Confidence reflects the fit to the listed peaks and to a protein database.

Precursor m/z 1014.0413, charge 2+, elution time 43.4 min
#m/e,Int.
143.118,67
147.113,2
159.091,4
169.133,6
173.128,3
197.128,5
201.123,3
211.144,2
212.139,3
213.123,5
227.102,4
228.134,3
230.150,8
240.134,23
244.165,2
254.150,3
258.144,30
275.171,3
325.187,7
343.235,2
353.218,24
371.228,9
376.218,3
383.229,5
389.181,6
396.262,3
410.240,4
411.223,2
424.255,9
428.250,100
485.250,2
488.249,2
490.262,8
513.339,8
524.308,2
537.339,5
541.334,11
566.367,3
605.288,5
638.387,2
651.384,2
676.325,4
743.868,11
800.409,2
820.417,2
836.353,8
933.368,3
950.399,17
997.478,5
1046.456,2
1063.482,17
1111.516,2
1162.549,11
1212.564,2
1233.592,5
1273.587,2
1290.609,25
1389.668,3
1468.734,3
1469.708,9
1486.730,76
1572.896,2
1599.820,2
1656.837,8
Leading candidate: (+57.02)-ISLGLPVGAVINC(+57.02)ADNTGAK - 60%
Neutral mass: 2026.068 Da
Marked peaks: 143.118: a1, 147.113: y1, 169.133: int. PV-CO, 197.128: int. PV, 201.123: y2-NH3, 211.144: int. LP, 228.134: int. IN, 230.150: a2, 240.134: b2-H2O, 254.150: int. PVG, 258.144: b2, 275.171: y3, 325.187: int. PVGA, 343.235: a3, 353.218: b3-H2O, 371.228: b3, 376.218: y4, 410.240: b4-H2O, 424.255: int. PVGAV, 428.250: b4, 490.262: y5, 513.339: a5, 537.339: int. PVGAVI, 541.334: b5, 605.288: y6, 638.387: b6, 676.325: y7, 743.868: y15++, 800.409: y16++, 836.353: y8, 933.368: y9-NH3, 950.399: y9, 1046.456: y10-NH3, 1063.482: y10, 1162.549: y11, 1233.592: y12, 1273.587: y13-NH3, 1290.609: y13, 1389.668: y14, 1469.708: y15-NH3, 1486.730: y15, 1599.820: y16, 1656.837: y17

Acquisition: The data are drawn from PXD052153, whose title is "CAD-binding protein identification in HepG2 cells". The biological source of the sample is Homo sapiens. Recorded for this sample: strain: HepG2; material: cell lysate; genotype: stable expression of FLAG-tagged CAD; treatment: pull-down with bait FLAG-CAD; extract: anti-FLAG M2 affinity purification, on-bead tryptic digest. Proteins were digested with trypsin. Instrument: Q Exactive; fragmentation: HCD.